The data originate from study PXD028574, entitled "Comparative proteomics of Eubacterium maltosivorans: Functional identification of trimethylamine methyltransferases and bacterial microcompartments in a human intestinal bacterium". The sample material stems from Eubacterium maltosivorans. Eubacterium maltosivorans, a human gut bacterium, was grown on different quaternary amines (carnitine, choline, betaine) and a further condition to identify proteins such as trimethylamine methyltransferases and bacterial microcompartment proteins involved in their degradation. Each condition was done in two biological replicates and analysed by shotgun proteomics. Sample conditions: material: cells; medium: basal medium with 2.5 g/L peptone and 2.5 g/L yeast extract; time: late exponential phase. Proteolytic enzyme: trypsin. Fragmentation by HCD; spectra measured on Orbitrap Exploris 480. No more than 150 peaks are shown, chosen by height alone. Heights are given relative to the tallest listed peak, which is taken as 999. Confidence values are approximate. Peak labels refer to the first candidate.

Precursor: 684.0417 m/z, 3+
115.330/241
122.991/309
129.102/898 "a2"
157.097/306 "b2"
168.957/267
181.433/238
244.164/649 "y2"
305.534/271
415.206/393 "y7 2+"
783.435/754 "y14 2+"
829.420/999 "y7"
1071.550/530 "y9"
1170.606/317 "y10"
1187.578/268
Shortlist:
- GVLTNPLGKVELPDIEMPK (90%)
Modifications: none
Error: -7.2 ppm
Intensity explained: 75%
Bonds covered: 6 of 18
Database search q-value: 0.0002
Order taken from the database: G1-V2, L3-N5, P6-K9, E11-L12, P13-M17, P18-K19